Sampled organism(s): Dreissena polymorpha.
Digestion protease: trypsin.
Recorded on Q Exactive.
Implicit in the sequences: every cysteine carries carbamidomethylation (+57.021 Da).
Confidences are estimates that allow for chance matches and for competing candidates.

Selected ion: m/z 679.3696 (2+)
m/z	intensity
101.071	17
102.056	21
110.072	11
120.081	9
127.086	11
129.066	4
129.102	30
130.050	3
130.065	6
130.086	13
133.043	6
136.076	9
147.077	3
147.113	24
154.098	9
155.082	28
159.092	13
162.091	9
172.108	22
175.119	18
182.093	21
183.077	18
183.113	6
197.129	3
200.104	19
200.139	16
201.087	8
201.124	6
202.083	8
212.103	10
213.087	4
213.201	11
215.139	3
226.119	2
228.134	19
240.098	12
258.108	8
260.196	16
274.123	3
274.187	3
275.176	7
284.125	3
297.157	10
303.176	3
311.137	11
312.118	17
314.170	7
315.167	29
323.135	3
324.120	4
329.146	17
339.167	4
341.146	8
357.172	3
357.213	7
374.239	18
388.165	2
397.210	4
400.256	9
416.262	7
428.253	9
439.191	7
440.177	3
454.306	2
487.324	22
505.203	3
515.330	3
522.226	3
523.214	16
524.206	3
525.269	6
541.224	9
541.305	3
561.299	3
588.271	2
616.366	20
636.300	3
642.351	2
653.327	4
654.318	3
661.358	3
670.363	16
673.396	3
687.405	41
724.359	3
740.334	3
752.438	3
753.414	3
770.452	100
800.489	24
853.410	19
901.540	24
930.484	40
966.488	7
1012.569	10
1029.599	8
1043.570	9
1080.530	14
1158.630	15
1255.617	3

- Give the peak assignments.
  y1 147.113, y2 260.196, y3 374.239, y4 487.324, y5 616.366, y6 687.405, y7 800.489, y8 901.540, y9 1029.599, y10 1158.630, b2 200.104, b3 329.146, y1-H2O 129.102, y1-NH3 130.086, y3-NH3 357.213, y9-NH3 1012.569, b2-H2O 182.093, b2-NH3 183.077, b3-H2O 311.137, b3-NH3 312.118, b4-H2O 439.191, b4-NH3 440.177, b5-NH3 541.224, b6-H2O 653.327, b6-NH3 654.318, b7-H2O 724.359, b8-H2O 853.410, b9-H2O 966.488, b10-H2O 1080.530, a1 101.071, a2 172.108, precursor-H2O++ 670.363, internal TL-H2O 197.129, internal LN-CO 200.139, internal AE 201.087, internal TL 215.139, internal LN 228.134, internal EQ-H2O 240.098, internal EQ 258.108, internal LAE 314.170, immonium E 102.056

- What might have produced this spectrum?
  QAEQTLAELNIK
Probability correct: 0.99

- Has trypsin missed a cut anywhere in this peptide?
  Missed cleavages: none.

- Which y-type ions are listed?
  y1, y2, y3, y4, y5, y6, y7, y8, y9 and y10.

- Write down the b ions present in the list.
  b2 and b3.